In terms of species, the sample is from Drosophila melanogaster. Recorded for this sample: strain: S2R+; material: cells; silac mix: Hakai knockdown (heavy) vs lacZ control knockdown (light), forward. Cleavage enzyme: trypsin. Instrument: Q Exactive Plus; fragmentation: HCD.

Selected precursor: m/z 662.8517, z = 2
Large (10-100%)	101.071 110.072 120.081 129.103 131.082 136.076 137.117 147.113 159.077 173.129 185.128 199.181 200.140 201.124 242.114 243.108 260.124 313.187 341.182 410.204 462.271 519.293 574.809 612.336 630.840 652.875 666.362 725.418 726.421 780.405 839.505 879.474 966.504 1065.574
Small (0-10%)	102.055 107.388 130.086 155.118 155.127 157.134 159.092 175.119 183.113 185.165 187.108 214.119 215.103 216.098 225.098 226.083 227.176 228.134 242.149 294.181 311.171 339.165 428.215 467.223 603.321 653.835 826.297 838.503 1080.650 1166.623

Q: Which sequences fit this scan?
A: SATVSVNFGPAFK (99%)

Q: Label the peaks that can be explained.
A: 147.113 -> y1 +K, 294.181 -> y2 +F, 462.271 -> y4 +PA, 519.293 -> y5 +G, 666.362 -> y6 +F, 780.405 -> y7 +N, 879.474 -> y8 +V, 966.504 -> y9 +S, 1065.574 -> y10 +V, 1166.623 -> y11 +T, 159.077 -> b2 +SA, 260.124 -> b3 +T, 129.103 -> y1-H2O, 130.086 -> y1-NH3, 574.809 -> y11-H2O^2, 242.114 -> b3-H2O, 341.182 -> b4-H2O, 428.215 -> b5-H2O, 131.082 -> a2, 173.129 -> internal TV-CO, 183.113 -> internal TV-H2O, 187.108 -> internal VS, 201.124 -> internal TV, 214.119 -> internal VN, 120.081 -> imm(F)

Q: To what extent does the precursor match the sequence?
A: The expected m/z is 662.8484, making the error +4.9 ppm.

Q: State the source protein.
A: Set1/Ash2 histone methyltransferase complex subunit ASH2 (ash2, Q94545), residues 498 to 510.

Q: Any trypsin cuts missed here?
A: Missed sites: 0.

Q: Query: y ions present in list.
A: y1, y2, y4, y5, y6, y7, y8, y9, y10 and y11.